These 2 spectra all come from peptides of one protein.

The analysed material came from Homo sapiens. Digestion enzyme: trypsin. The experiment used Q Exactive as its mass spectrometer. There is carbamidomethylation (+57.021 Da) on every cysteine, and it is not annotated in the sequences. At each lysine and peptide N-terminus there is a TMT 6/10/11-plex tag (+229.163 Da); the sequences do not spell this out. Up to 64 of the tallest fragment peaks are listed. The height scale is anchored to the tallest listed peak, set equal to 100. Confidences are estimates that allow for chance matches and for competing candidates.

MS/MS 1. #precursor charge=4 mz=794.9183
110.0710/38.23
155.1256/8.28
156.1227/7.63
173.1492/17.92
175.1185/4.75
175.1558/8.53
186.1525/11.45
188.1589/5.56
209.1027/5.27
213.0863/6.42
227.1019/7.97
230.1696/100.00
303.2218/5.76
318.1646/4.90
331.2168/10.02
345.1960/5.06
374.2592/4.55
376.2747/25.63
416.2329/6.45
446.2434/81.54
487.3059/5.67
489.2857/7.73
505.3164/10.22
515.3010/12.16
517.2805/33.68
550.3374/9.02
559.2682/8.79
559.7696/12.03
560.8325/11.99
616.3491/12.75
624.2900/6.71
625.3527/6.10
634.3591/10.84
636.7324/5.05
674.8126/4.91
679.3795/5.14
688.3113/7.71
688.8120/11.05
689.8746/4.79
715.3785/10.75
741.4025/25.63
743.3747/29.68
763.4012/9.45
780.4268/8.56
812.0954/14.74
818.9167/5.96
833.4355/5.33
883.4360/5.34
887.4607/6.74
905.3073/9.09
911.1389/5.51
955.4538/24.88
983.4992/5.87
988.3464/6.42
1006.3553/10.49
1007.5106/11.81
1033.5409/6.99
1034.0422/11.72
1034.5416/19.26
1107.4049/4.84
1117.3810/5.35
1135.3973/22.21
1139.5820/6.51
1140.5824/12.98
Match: TDAPQ(deam)PDVKEEEEEKEEEK
ID confidence: very high
Ions assigned:
110.0710/38.23 [none]
155.1256/8.28 [none]
156.1227/7.63 [none]
173.1492/17.92 [none]
175.1185/4.75 [none]
175.1558/8.53 [none]
186.1525/11.45 [none]
188.1589/5.56 [none]
209.1027/5.27 [none]
213.0863/6.42 [int PD]
227.1019/7.97 [int PQ(deam)]
230.1696/100.00 [cleaved tag]
303.2218/5.76 [a1]
318.1646/4.90 [none]
331.2168/10.02 [b1]
345.1960/5.06 [none]
374.2592/4.55 [none]
376.2747/25.63 [y1]
416.2329/6.45 [none]
446.2434/81.54 [b2]
487.3059/5.67 [y2-H2O]
489.2857/7.73 [a3]
505.3164/10.22 [y2]
515.3010/12.16 [none]
517.2805/33.68 [b3]
550.3374/9.02 [none]
559.2682/8.79 [none]
559.7696/12.03 [none]
560.8325/11.99 [y5^2]
616.3491/12.75 [y3-H2O]
624.2900/6.71 [none]
625.3527/6.10 [y6^2]
634.3591/10.84 [y3]
636.7324/5.05 [none]
674.8126/4.91 [none]
679.3795/5.14 [none]
688.3113/7.71 [none]
688.8120/11.05 [none]
689.8746/4.79 [y7^2]
715.3785/10.75 [a5]
741.4025/25.63 [y12^3]
743.3747/29.68 [b5]
763.4012/9.45 [y4]
780.4268/8.56 [none]
812.0954/14.74 [y14^3]
818.9167/5.96 [y9^2]
833.4355/5.33 [none]
883.4360/5.34 [y10^2]
887.4607/6.74 [y16^3]
905.3073/9.09 [none]
911.1389/5.51 [y17^3]
955.4538/24.88 [b7]
983.4992/5.87 [none]
988.3464/6.42 [none]
1006.3553/10.49 [none]
1007.5106/11.81 [none]
1033.5409/6.99 [none]
1034.0422/11.72 [none]
1034.5416/19.26 [none]
1107.4049/4.84 [none]
1117.3810/5.35 [none]
1135.3973/22.21 [none]
1139.5820/6.51 [none]
1140.5824/12.98 [none]

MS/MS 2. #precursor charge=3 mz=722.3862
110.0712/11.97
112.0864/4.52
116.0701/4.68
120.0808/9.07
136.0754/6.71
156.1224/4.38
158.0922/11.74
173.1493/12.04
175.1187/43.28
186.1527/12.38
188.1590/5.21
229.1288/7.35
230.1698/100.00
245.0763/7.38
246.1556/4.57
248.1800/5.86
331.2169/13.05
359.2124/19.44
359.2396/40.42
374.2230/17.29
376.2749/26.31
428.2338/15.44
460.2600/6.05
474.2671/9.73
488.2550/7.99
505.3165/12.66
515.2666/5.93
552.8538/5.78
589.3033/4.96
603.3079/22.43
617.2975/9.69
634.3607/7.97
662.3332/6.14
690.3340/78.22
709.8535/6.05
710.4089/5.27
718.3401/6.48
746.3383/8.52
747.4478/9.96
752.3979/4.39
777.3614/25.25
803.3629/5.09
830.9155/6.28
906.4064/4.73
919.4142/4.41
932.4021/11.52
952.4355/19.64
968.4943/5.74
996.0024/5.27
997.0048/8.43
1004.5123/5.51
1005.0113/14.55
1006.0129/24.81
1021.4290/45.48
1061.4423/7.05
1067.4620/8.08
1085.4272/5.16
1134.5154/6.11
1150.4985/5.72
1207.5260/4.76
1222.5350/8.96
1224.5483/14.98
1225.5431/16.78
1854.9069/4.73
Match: EEEEGEEKLEEK
ID confidence: very high
Ions assigned:
110.0712/11.97 [none]
112.0864/4.52 [none]
116.0701/4.68 [none]
120.0808/9.07 [none]
136.0754/6.71 [none]
156.1224/4.38 [none]
158.0922/11.74 [none]
173.1493/12.04 [none]
175.1187/43.28 [none]
186.1527/12.38 [none]
188.1590/5.21 [none]
229.1288/7.35 [none]
230.1698/100.00 [cleaved tag]
245.0763/7.38 [none]
246.1556/4.57 [none]
248.1800/5.86 [none]
331.2169/13.05 [a1]
359.2124/19.44 [b1]
359.2396/40.42 [none]
374.2230/17.29 [y4^2]
376.2749/26.31 [y1]
428.2338/15.44 [none]
460.2600/6.05 [a2]
474.2671/9.73 [none]
488.2550/7.99 [b2]
505.3165/12.66 [y2]
515.2666/5.93 [none]
552.8538/5.78 [y5^2]
589.3033/4.96 [a3]
603.3079/22.43 [none]
617.2975/9.69 [b3]
634.3607/7.97 [y3]
662.3332/6.14 [none]
690.3340/78.22 [none]
709.8535/6.05 [b8^2]
710.4089/5.27 [y8^2]
718.3401/6.48 [a4]
746.3383/8.52 [b4]
747.4478/9.96 [y4]
752.3979/4.39 [none]
777.3614/25.25 [none]
803.3629/5.09 [b5]
830.9155/6.28 [b10^2]
906.4064/4.73 [none]
919.4142/4.41 [none]
932.4021/11.52 [b6]
952.4355/19.64 [none]
968.4943/5.74 [none]
996.0024/5.27 [none]
997.0048/8.43 [none]
1004.5123/5.51 [none]
1005.0113/14.55 [none]
1006.0129/24.81 [none]
1021.4290/45.48 [none]
1061.4423/7.05 [b7]
1067.4620/8.08 [none]
1085.4272/5.16 [none]
1134.5154/6.11 [none]
1150.4985/5.72 [none]
1207.5260/4.76 [none]
1222.5350/8.96 [none]
1224.5483/14.98 [none]
1225.5431/16.78 [none]
1854.9069/4.73 [none]

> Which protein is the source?
Calnexin (CANX, P27824).

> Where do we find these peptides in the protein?
TDAPQPDVKEEEEEKEEEK (517-535), EEEEGEEKLEEK (540-551).

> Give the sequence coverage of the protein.
They account for 31 of the protein's 592 residues (5%).